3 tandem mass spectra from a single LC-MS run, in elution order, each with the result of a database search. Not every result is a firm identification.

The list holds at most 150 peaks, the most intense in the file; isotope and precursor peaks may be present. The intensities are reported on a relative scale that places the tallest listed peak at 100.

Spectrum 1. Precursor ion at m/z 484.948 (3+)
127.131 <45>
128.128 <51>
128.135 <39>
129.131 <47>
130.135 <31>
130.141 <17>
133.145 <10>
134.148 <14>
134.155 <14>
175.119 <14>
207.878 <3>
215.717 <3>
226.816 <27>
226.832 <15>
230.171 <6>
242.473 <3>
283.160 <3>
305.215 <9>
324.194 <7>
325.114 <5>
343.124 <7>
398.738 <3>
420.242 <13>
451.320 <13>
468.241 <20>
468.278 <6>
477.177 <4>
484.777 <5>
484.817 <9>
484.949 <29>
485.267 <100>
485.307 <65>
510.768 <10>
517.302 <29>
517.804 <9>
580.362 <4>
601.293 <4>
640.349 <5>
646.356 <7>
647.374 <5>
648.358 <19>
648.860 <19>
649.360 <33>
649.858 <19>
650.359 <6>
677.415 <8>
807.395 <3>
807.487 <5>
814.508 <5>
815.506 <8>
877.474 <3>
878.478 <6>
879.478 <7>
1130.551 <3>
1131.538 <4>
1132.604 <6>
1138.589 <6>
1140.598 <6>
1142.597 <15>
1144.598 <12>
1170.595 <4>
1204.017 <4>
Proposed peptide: (+304.21)-DAREPEK(+304.21) (medium)
Fragment annotation: [(451.320, "y1"), (580.362, "y2"), (677.415, "y3"), (517.302, "y6^2"), (420.242, "b1"), (647.374, "b3"), (324.194, "b3^2"), (484.949, "precursor^3"), (305.215, "tag ion"), (127.131, "reporter"), (128.128, "reporter"), (128.135, "reporter"), (129.131, "reporter"), (130.135, "reporter"), (130.141, "reporter"), (133.145, "reporter"), (134.148, "reporter"), (134.155, "reporter"), (517.804, "y6^2 13C")]

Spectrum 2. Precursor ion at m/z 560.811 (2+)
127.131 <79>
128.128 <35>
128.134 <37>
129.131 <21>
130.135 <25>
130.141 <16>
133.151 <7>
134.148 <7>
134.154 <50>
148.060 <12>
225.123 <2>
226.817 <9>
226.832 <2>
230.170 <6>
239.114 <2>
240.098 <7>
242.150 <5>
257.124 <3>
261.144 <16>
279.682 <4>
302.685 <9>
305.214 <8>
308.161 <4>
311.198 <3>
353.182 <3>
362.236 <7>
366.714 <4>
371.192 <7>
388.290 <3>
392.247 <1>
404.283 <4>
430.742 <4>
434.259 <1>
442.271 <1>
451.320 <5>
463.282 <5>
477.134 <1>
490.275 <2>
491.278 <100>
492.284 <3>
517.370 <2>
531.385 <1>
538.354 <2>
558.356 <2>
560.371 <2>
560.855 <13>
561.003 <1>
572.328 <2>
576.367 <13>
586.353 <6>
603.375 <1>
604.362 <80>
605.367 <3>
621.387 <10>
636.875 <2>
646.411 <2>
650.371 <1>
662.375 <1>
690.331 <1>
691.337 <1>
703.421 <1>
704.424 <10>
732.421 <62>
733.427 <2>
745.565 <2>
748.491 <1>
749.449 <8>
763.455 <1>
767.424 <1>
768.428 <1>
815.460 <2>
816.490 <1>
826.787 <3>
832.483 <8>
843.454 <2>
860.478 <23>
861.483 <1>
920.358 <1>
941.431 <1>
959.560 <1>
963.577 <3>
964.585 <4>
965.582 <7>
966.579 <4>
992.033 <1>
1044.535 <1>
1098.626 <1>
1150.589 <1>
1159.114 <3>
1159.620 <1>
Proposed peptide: (+304.21)-GELQQLE (fairly high)
Theoretical neutral mass: 1119.6096 Da
Explained intensity: 79%
Fragment annotation: [(148.060, "y1"), (261.144, "y2"), (362.236, "b1"), (491.278, "b2"), (604.362, "b3"), (732.421, "b4"), (860.478, "b5"), (371.192, "y3-H2O"), (586.353, "b3-H2O"), (843.454, "b5-NH3"), (463.282, "a2"), (576.367, "a3"), (704.424, "a4"), (832.483, "a5"), (242.150, "internal-LQ"), (257.124, "internal-QQ"), (305.214, "tag ion"), (127.131, "reporter"), (128.128, "reporter"), (128.134, "reporter"), (129.131, "reporter"), (130.135, "reporter"), (130.141, "reporter"), (133.151, "reporter"), (134.148, "reporter"), (134.154, "reporter"), (492.284, "b2 13C"), (605.367, "b3 13C"), (733.427, "b4 13C"), (861.483, "b5 13C")]

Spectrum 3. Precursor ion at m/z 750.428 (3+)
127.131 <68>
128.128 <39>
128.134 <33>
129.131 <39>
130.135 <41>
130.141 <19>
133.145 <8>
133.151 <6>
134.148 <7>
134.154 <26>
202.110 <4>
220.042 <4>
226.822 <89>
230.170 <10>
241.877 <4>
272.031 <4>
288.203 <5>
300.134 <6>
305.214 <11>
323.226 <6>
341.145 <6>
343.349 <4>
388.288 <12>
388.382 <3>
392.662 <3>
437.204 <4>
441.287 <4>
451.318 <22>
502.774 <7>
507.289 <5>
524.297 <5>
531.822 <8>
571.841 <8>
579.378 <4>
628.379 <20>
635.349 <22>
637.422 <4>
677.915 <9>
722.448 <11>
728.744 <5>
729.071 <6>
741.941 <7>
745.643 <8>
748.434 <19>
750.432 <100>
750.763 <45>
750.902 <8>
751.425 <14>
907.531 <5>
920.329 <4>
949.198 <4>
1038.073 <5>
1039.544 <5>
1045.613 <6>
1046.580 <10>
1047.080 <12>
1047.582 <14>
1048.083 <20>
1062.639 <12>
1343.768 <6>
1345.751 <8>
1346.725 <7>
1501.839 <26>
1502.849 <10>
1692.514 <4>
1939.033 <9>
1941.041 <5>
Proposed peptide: (+304.21)-MAQIPENVPMNLRK(+304.21) (fairly high)
Theoretical neutral mass: 2248.2681 Da
Explained intensity: 59%
Fragment annotation: [(451.318, "y1"), (1062.639, "y6"), (531.822, "y6^2"), (1501.839, "y10"), (507.289, "b2"), (635.349, "b3"), (748.434, "b4"), (1045.613, "y6-NH3"), (750.432, "precursor^3"), (341.145, "internal-PEN"), (305.214, "tag ion"), (127.131, "reporter"), (128.128, "reporter"), (128.134, "reporter"), (129.131, "reporter"), (130.135, "reporter"), (130.141, "reporter"), (133.145, "reporter"), (133.151, "reporter"), (134.148, "reporter"), (134.154, "reporter"), (750.763, "precursor^3 13C"), (1502.849, "y10 13C")]

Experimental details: The digestion used trypsin. For these measurements the instrument was Orbitrap Fusion Lumos.